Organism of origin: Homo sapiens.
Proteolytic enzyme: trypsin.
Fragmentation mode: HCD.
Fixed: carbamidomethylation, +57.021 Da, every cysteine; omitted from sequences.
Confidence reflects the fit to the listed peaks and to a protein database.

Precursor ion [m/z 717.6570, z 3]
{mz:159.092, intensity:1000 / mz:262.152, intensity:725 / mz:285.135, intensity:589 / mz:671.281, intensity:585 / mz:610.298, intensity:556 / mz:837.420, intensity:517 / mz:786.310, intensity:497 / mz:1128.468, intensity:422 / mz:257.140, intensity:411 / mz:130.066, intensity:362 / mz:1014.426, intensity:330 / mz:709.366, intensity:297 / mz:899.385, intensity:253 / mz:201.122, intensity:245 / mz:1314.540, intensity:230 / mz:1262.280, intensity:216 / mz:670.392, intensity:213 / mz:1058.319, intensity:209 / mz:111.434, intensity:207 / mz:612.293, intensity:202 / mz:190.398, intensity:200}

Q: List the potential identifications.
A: HFPLDVQWNDLDYMDSR
Match probability: 0.99
Other possibilities: none close

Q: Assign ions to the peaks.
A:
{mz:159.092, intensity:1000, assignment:imm(W) / mz:262.152, intensity:725, assignment:y2 / mz:285.135, intensity:589, assignment:b2 / mz:671.281, intensity:585, assignment:y5 / mz:610.298, intensity:556, assignment:b5 / mz:837.420, intensity:517, assignment:b7 / mz:786.310, intensity:497, assignment:y6 / mz:1128.468, intensity:422, assignment:y9 / mz:257.140, intensity:411, assignment:a2 / mz:130.066, intensity:362, assignment:n/a / mz:1014.426, intensity:330, assignment:y8 / mz:709.366, intensity:297, assignment:b6 / mz:899.385, intensity:253, assignment:y7 / mz:201.122, intensity:245, assignment:n/a / mz:1314.540, intensity:230, assignment:y10 / mz:1262.280, intensity:216, assignment:n/a / mz:670.392, intensity:213, assignment:n/a / mz:1058.319, intensity:209, assignment:n/a / mz:111.434, intensity:207, assignment:n/a / mz:612.293, intensity:202, assignment:n/a / mz:190.398, intensity:200, assignment:n/a}

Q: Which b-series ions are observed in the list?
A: b2, b5, b6 and b7.

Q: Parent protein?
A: Lysosomal alpha-glucosidase (GAA, P10253), residues 395 to 411.

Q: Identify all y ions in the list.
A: y2, y5, y6, y7, y8, y9 and y10.